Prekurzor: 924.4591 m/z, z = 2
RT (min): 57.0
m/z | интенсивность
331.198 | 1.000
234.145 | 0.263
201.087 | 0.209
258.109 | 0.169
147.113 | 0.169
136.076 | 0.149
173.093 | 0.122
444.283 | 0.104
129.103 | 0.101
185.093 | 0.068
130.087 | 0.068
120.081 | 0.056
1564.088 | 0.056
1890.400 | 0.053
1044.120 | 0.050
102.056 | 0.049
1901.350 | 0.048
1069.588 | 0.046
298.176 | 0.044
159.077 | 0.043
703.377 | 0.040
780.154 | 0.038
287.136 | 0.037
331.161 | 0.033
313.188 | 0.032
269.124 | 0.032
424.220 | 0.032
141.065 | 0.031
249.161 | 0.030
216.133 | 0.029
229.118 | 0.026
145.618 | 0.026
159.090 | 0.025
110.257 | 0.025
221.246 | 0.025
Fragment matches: y1 = 147.113, y2 = 234.145, y3 = 331.198, y4 = 444.283, y9 = 1069.588, b2 = 201.087, b3 = 258.109, y1-H2O = 129.103, y1-NH3 = 130.087, y2-H2O = 216.133, y3-H2O = 313.188, a2 = 173.093, GT-H2O internal = 141.065, GT internal = 159.077, PS internal = 185.093, GTQ-H2O internal = 269.124, GTQ internal = 287.136, IPS internal = 298.176, immonium E = 102.056, immonium F = 120.081, immonium Y = 136.076
Candidate sequences:
- AEGTQEYTTLFYIPSK: 90%
Elemental formula: C85H126N18O28
Monoisotopic mass: 1846.8989 Da
Backbone bonds with an ion: 7 of 15
Protein match: Chaperone protein HtpG (htpG, S6A2X0)
Protein positions: 271-286
Measured neutral mass: 1846.904 Da
Residues whose order the peaks leave open: A1-E2, T4-Y7, T8-Y12

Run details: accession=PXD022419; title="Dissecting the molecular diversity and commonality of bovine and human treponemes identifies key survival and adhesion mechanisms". The sample: organism: Treponema pedis; material: cell pellet. The sample was digested using trypsin. Instrument: Q Exactive.